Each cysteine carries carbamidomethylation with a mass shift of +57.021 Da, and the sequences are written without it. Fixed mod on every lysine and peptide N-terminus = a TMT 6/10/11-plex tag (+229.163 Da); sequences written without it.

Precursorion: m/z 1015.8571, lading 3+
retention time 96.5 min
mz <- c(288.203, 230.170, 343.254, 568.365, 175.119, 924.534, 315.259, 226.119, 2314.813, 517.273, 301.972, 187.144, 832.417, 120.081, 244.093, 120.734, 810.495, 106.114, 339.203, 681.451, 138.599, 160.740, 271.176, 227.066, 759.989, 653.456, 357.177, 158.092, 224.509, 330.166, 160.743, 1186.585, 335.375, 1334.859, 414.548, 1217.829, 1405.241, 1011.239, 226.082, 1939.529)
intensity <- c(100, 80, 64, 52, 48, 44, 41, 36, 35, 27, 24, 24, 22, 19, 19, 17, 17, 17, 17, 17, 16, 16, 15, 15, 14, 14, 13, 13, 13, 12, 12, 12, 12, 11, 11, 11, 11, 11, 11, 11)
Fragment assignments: 120.081 is imm. F, 158.092 is y1-NH3, 175.119 is y1, 226.082 is int EN-H2O, 226.119 is int PQ, 230.170 is intact tag, 244.093 is int EN, 271.176 is y2-NH3, 288.203 is y2, 315.259 is a1, 330.166 is int TLD, 339.203 is int PQI, 343.254 is b1, 357.177 is int IEN, 517.273 is y4, 568.365 is b3, 653.456 is a4, 681.451 is b4, 810.495 is b5, 832.417 is y7, 924.534 is b6
Match: IPQIENLGATLDQFDTIDLSDNDLR, strong
Mods: only the fixed ones; Theoretical neutral mass: 3044.5505 Da; Precursor error: -0.3 ppm; Backbone bonds with an ion: 9 of 24; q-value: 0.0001; Source protein: Probable U2 small nuclear ribonucleoprotein A' (U2A, Q9V4Q8); Observed mass: 3044.549 Da

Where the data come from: Taxonomy: Drosophila melanogaster. Experimental condition: material: whole embryos; time: 3-5 h after egg laying (post-MZT); extract: iPOND streptavidin pull-down of EdU-labelled nascent chromatin; multiplexed conditions: EdU pulse and thymidine chase replicates. The proteins had been digested by trypsin. The fragmentation method was HCD.